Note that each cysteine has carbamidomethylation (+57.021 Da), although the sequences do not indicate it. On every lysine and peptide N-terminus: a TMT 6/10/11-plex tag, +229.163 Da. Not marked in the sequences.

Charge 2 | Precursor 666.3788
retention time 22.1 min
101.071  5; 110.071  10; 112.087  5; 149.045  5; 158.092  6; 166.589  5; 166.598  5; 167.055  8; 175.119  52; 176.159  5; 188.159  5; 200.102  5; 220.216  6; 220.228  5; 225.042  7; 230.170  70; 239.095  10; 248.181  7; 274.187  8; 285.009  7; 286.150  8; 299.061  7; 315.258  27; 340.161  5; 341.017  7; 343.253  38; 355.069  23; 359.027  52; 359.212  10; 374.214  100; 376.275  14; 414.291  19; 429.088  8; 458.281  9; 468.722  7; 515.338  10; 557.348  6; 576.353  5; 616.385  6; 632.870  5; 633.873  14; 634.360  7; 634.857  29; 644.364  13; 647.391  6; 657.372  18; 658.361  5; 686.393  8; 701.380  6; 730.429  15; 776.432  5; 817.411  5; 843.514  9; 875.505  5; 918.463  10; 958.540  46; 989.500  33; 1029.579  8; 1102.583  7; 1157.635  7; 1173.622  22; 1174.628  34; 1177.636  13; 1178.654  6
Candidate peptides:
1. IATTNLDAQR (0.99)
Mods: only the fixed ones; Molecular formula: C53[13C]4H99N16[15N]O19; Monoisotopic mass: 1330.7408 Da; Intensity explained: 54%; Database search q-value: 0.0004; Neutral mass: 1330.743 Da; Termini: one end was not made by the enzyme
Fragment ions: immonium Q (101.07), immonium R-NH3 (112.09), y1-NH3+ (158.09), y1+ (175.12), AQ internal (200.10), tag ion (230.17), y2-NH3+ (286.15), a1+ (315.26), b1+ (343.25), y3+ (374.21), b2+ (414.29), b3+ (515.34), b4+ (616.39), precursor-H2O++ (657.37), b5+ (730.43), y7+ (817.41), b6+ (843.51), y8+ (918.46), b7+ (958.54), y9+ (989.50), b8+ (1029.58), b9+ (1157.64)

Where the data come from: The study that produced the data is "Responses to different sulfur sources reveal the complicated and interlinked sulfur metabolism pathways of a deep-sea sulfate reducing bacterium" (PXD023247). Taxon: Oceanidesulfovibrio marinus. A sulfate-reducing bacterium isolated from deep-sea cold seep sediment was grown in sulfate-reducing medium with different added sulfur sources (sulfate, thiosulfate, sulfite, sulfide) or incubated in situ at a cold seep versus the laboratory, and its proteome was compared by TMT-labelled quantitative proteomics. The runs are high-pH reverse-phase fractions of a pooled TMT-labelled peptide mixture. Recorded for this sample: run type: fraction series; strain: CS1; material: cells. The proteins had been digested by trypsin. The fragmentation method was HCD, and the measurements were made on Q Exactive Plus.